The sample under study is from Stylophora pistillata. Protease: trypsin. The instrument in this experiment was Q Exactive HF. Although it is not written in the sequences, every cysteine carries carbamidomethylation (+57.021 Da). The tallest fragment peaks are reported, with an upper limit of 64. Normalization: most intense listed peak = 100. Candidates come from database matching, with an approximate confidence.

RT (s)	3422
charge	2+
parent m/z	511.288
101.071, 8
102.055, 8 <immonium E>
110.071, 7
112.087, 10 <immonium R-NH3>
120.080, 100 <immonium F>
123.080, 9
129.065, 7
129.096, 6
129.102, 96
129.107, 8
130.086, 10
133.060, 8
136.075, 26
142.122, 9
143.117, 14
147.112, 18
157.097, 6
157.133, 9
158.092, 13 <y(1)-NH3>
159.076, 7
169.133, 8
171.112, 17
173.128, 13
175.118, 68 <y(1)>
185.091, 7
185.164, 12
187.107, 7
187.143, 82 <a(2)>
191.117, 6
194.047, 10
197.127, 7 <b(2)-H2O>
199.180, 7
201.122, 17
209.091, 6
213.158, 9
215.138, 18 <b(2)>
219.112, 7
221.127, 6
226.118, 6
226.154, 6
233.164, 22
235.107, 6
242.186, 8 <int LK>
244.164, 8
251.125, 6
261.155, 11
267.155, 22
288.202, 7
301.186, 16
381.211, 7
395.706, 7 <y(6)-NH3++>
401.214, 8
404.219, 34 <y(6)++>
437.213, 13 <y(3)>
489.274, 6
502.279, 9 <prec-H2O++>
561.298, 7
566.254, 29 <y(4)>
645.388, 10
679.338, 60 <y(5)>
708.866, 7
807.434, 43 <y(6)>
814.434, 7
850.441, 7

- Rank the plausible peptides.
  TLKIEFDR (confidence 0.95)